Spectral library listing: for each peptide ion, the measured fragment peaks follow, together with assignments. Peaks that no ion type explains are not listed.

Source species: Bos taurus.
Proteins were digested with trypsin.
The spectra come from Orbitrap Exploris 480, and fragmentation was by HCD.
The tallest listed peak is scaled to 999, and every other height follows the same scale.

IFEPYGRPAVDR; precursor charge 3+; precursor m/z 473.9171
120.081 491 imm F
136.076 185 imm Y
158.092 49 y1-NH3
175.119 395 y1
233.165 401 a2
249.123 69 FE-CO internal
261.160 149 b2
277.118 52 FE internal
385.717 71 y7++
467.248 104 y8++
507.262 130 b9-H2O++
515.775 999 y9++
557.304 189 y5
571.290 164 y10-H2O++
580.296 404 y10++
653.830 562 y11++
753.401 88 y7-NH3
916.463 80 y8-NH3
Match confidence: 99%

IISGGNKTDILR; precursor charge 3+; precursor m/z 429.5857
145.061 110 SG internal
158.092 71 y1-NH3
173.128 66 IS-CO internal
175.119 390 y1
183.113 303 IS-H2O internal
199.180 598 a2
201.123 220 IS internal
202.082 67 SGG internal
227.175 98 b2
271.176 74 y2-NH3
288.203 187 y2
401.287 218 y3
458.764 62 y8++
478.762 65 y9-NH3++
487.275 183 y9++
516.314 181 y4
521.785 87 y10-H2O++
522.279 182 y10-NH3++
530.791 689 y10++
587.333 106 y11++
617.362 999 y5
745.457 165 y6
973.543 66 y9
Match confidence: 99%

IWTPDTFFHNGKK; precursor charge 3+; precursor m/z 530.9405
110.071 524 imm H
120.081 865 imm F
129.102 795 y1-H2O
130.086 316 y1-NH3
147.113 454 y1
159.092 786 imm W
272.176 725 a2
300.170 478 b2
314.134 390 TPD internal
446.272 310 y4
583.331 381 y5
595.801 999 y10++
646.326 298 y11++
730.400 463 y6
877.468 347 y7
978.517 391 y8
1093.543 437 y9
1190.598 404 y10
Match confidence: 99%